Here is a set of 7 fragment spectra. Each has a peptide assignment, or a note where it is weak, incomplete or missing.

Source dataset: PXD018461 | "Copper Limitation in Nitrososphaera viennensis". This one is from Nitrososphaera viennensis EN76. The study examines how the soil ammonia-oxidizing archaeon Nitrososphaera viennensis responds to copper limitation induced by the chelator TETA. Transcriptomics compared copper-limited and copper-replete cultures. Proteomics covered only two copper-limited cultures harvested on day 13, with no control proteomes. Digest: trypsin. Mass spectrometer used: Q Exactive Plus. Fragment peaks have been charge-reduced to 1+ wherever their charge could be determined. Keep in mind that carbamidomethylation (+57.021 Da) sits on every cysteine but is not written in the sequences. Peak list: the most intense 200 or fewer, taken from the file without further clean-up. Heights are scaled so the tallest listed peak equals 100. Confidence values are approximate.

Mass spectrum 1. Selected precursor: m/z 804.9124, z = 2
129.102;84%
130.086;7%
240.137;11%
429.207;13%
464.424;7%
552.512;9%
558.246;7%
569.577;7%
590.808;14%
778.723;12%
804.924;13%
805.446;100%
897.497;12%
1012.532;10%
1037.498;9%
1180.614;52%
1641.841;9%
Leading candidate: EKGNPADIMHEIVR
How sure: 0.60
Competing matches: anything else (prob. 0.40)
Peak labels:
1180.614  y10
590.808  y10(2+)
429.207  b4
897.497  y7
240.137  b2-18
1012.532  y8

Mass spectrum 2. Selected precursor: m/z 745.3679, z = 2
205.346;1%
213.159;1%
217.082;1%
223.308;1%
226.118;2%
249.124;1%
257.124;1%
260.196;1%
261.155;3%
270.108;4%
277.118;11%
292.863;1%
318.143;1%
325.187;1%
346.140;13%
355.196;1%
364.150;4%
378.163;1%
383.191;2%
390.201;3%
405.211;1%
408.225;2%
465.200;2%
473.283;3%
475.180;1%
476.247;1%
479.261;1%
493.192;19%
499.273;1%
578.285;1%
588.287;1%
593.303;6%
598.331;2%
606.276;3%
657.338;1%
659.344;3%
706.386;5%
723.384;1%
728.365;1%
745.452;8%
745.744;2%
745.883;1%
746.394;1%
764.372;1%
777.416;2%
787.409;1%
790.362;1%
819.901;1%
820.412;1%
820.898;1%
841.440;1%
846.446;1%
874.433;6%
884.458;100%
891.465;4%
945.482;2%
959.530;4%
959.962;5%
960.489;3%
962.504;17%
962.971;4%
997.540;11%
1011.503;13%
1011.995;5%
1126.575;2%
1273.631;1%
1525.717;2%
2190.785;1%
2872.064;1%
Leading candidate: DTFELPQADANIR
How sure: 0.99
Peak labels:
884.458  y8
493.192  b4
346.140  b3-18
997.540  y9
277.118  FE internal
364.150  b3
659.344  y6
606.276  b5
390.201  FEL internal
473.283  y4
1126.575  y10
226.118  PQ internal
465.200  a4
787.409  y7
499.273  y9(2+)
249.124  TF internal
475.180  b4-18
217.082  b2
378.163  TFE internal
578.285  a5

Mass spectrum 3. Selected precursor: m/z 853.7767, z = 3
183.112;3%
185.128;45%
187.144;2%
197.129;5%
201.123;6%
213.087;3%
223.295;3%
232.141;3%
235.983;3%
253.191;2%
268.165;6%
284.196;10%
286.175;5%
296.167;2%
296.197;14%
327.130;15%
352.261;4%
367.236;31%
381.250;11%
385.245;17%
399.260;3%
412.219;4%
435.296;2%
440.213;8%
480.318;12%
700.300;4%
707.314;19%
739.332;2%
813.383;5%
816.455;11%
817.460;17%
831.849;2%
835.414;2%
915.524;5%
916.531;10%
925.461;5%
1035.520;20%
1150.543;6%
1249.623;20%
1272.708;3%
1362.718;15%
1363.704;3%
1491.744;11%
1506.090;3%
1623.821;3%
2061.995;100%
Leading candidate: ALVTLPDNLMEIVDSLKGTMGEGR
How sure: 0.99
Peak labels:
2061.995  y19
185.128  b2
367.236  b4-18
1249.623  y12
1035.520  y10
707.314  y7
385.245  b4
327.130  PDN internal
1362.718  y13
480.318  b5-18
1491.744  y14
284.196  b3
440.213  LPDN internal
1150.543  y11
201.123  VT internal
925.461  y17(2+)
700.300  PDNLME internal
232.141  y2
213.087  PD internal
183.112  VT-18 internal
835.414  y8

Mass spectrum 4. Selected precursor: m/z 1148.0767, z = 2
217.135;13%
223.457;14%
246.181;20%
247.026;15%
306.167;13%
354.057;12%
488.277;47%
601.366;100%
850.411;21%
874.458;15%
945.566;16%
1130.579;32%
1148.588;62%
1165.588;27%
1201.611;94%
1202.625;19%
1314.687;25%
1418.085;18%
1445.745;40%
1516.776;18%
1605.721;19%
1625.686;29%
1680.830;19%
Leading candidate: MIKDQYAMLAQQSADIGNAVK
How sure: 0.90
Peak labels:
601.366  y6
1201.611  y12
488.277  y5
1445.745  y14
1130.579  y11
1165.588  b10
1314.687  y13
850.411  b7
246.181  y2
1202.625  y12 iso1
1516.776  y15
874.458  y9
217.135  a2

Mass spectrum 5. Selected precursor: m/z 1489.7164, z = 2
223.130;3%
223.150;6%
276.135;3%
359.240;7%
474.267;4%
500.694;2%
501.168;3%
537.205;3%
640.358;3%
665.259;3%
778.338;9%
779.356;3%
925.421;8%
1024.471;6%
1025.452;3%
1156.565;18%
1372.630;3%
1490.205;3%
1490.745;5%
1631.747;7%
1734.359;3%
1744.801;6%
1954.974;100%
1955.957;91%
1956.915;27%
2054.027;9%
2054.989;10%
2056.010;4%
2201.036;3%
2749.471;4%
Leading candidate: LFQEEMFVPILCVTDYEKFDDALR
How sure: 0.90
Peak labels:
1954.974  y16
1156.565  y9
2054.027  y17
778.338  b6
925.421  b7
1631.747  y13
359.240  y3
1024.471  b8
1744.801  y14
474.267  y4
1372.630  y11
537.205  EEMF internal
276.135  FQ internal

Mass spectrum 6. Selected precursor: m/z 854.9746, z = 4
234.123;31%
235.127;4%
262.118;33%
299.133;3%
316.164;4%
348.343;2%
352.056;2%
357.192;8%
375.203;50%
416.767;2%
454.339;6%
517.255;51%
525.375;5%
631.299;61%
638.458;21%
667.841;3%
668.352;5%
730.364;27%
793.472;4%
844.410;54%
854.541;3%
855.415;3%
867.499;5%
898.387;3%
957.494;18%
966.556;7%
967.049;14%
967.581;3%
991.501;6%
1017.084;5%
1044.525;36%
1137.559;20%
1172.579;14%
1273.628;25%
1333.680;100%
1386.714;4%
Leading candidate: KLLVAISEIKGVGYNFAQVLTQSLNVNPNMR
How sure: 0.90
Peak labels:
631.299  y5
844.410  y7
517.255  y4
1044.525  y9
262.118  NF internal
234.123  NF-28 internal
730.364  y6
1273.628  y11
638.458  b6
957.494  y8
967.049  b18(2+) iso1
1172.579  y10
966.556  b18(2+)
454.339  b4
525.375  b5
235.127  NF-28 internal iso1
793.472  b15(2+)
1386.714  y12

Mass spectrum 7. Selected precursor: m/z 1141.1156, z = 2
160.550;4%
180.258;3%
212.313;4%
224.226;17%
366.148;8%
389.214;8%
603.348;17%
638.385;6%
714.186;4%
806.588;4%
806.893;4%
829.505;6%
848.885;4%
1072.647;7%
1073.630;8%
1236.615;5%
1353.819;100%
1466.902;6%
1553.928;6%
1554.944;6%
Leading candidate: AYMAAGYSLPLAGSVLITIGGQK
How sure: 0.90
Peak labels:
1353.819  y14
603.348  y6
389.214  y4
366.148  b3
1072.647  y11
1554.944  y16 iso1
829.505  y8
1553.928  y16
1466.902  y15